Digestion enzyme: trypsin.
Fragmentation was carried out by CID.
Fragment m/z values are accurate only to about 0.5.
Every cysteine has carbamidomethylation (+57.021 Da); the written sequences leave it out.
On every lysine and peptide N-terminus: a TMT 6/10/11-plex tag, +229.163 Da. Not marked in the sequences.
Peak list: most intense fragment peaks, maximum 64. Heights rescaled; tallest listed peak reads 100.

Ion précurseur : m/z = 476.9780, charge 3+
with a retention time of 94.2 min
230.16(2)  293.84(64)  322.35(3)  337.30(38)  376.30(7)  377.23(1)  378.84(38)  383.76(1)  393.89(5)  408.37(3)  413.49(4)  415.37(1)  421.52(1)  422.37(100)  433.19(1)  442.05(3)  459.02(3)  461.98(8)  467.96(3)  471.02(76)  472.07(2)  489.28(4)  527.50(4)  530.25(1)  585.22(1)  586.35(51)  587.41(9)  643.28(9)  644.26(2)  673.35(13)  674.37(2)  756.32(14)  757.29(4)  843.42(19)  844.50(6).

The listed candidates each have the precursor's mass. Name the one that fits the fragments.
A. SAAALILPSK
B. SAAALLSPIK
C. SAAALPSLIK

B fits best. b and y ions matched in the spectrum: 8 for A, 12 for B and 6 for C.

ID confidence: 99%
Labelled peaks:
mz,ion
376.30,y1 +K
489.28,y2 +I
586.35,y3 +P
293.84,y3++
673.35,y4 +S
337.30,y4++
393.89,y5++ +L
530.25,b4
643.28,b5 +L
322.35,b5++
756.32,b6 +L
378.84,b6++
843.42,b7 +S
422.37,b7++
377.23,y1 M+1
587.41,y3 M+1
644.26,b5 M+1
674.37,y4 M+1
757.29,b6 M+1
844.50,b7 M+1